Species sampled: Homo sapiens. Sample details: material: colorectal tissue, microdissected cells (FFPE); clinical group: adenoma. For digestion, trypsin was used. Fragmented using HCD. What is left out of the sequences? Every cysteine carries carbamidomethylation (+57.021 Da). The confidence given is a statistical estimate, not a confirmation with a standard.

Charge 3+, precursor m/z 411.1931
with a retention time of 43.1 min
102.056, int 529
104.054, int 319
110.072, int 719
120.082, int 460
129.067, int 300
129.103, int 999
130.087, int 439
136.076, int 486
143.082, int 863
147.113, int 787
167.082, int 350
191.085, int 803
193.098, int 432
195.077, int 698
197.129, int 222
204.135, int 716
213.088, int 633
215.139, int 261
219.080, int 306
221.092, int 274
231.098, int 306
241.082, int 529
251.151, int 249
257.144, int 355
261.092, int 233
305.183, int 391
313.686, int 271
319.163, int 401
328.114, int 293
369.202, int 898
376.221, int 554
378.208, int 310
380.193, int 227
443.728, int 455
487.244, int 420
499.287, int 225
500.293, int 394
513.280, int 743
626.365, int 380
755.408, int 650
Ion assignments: 147.11 y1+ +K, 204.14 y2+ +G, 305.18 y3+ +T, 376.22 y4+ +A, 513.28 y5+ +H, 257.14 y5++, 626.37 y6+ +I, 313.69 y6++, 755.41 y7+ +E, 378.21 y7++, 443.73 y8++ +M, 487.24 y9++ +S, 129.10 y1-H2O+, 130.09 y1-NH3+, 369.20 y7-H2O++, 241.08 b2-H2O+, 328.11 b3-H2O+, 102.06 a1+, 231.10 a2+, 191.09 SM-CO internal, 219.08 SM internal, 251.15 IH internal, 261.09 ME internal, 380.19 EIH internal, 104.05 Imm-M, 110.07 Imm-H
Top hit: EESMEIHATGK
Confidence in the match: 0.99
Modified residues: none
Precursor mass error: +2.0 ppm
Intensity explained: 68%
Protein's organism: Homo sapiens
Residues the ladder does not order: none